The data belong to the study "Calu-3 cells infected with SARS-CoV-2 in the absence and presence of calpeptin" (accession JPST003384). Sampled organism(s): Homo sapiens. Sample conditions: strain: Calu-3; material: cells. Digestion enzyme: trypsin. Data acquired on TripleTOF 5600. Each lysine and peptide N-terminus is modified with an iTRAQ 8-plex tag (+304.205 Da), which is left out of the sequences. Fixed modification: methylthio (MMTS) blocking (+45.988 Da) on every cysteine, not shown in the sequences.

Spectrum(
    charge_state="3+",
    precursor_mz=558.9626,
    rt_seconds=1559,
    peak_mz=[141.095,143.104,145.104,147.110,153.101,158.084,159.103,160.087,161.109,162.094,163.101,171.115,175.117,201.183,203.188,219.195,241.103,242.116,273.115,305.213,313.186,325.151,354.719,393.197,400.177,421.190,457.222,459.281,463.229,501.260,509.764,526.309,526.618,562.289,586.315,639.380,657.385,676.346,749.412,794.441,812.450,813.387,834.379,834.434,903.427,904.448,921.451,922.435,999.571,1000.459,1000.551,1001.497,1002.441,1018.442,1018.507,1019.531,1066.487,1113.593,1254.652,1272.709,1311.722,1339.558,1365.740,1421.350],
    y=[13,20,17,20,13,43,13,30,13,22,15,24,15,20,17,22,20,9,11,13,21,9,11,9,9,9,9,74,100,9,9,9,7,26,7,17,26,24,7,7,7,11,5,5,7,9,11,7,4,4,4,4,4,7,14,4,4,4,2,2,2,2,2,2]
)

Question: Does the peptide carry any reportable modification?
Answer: Modifications to report: none.

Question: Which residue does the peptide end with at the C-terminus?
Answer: That is arginine (R).

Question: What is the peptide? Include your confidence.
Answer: PGPTPSGTNVGSSGR - confident, 99%

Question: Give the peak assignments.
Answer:
- 463.229: y5
- 459.281: b2
- 160.087: y3++
- 562.289: y6
- 657.385: b4
- 676.346: y7
- 639.380: b4-H2O
- 175.117: y1
- 1018.507: y11
- 305.213: cleaved tag
- 921.451: y10
- 242.116: internal PSG
- 903.427: y10-H2O
- 1113.593: b9

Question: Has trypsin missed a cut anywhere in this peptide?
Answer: None.